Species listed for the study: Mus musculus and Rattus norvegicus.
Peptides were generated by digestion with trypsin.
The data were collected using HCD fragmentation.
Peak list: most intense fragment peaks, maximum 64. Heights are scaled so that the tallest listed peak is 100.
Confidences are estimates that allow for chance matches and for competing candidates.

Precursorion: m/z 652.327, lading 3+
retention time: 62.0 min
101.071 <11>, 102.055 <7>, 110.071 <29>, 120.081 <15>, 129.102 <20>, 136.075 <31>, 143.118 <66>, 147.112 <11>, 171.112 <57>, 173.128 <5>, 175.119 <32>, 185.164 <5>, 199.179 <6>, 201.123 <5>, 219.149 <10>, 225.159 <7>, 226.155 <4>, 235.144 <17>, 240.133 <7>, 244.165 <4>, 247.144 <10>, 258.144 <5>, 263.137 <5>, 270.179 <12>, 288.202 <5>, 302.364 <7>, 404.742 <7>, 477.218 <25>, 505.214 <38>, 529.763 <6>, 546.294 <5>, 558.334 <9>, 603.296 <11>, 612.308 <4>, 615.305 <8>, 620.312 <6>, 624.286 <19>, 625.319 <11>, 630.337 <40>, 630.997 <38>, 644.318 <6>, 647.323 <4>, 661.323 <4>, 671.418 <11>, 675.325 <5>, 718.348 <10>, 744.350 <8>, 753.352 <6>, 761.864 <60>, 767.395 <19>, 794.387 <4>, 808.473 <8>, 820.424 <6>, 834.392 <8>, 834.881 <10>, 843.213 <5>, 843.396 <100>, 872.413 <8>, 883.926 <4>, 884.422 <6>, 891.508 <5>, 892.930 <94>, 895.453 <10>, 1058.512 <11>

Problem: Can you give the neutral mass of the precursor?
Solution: Taking the proton mass 1.00728 off the m/z and then multiplying by 3 gives 1953.959 Da.

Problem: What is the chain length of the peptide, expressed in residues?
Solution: 17 amino acid residues.

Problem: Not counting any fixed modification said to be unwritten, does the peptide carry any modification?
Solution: Yes, specifically carbamidomethylation on C11.

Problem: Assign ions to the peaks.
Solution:
m/z 175.119: y(1) +R
m/z 288.202: y(2) +L
m/z 820.424: y(7)
m/z 661.323: y(11)^2
m/z 718.348: y(12)^2 +N
m/z 761.864: y(13)^2 +S
m/z 843.396: y(14)^2 +Y
m/z 892.930: y(15)^2 +V
m/z 171.112: b(2) +AV
m/z 270.179: b(3) +V
m/z 834.392: b(15)^2
m/z 753.352: y(13)-17^2
m/z 834.881: y(14)-17^2
m/z 883.926: y(15)-18^2
m/z 884.422: y(15)-17^2
m/z 143.118: a(2)
m/z 235.144: int VY-28
m/z 263.137: int VY
m/z 102.055: imm. E
m/z 136.075: imm. Y

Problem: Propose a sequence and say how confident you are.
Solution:
1. AVVYSNSREEC[+57.0215]STALLR | highly likely
2. AVVYSNTREEC[+57.0215]SSALLR | less likely